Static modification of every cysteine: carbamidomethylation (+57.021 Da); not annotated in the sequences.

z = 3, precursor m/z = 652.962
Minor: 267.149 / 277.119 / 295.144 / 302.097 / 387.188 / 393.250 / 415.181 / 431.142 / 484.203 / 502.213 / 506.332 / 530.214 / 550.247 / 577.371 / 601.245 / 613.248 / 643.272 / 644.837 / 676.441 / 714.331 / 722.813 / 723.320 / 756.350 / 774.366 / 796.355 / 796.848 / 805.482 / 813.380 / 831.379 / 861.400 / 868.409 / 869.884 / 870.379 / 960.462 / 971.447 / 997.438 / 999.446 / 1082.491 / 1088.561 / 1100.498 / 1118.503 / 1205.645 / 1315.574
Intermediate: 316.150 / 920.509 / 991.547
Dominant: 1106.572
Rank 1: AFFFEGNFEDYEADKK
How sure: highly likely
Modifications: none
Formula: C92H121N19O29
Calculated mass: 1955.8578 Da
Bond coverage: 6 of 15
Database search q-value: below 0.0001
Species: Myxococcus xanthus
Stretches of unproven order: A1-F2, G6-F8, D10-K16
Peak identities: y7 = 868.409, y8 = 997.438, y11 = 1315.574, y12 2+ = 722.813, y13 2+ = 796.355, y14 2+ = 869.884, y12 2+ isotope = 723.320, y14 2+ isotope = 870.379

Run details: Sample source (organism): Myxococcus xanthus DK 1622. Cells grown exponentially in 1% CTT broth; whole-cell SLS lysis, trypsin digest and DIA, or biotin labelling, streptavidin pull-down and on-bead digest with DDA; nanoLC C18, Orbitrap Exploris 480, HCD. Experimental condition: strain: DK1622 background; material: cells. Proteins were proteolysed with trypsin. MS2 spectra: HCD, acquired on Orbitrap Exploris 480.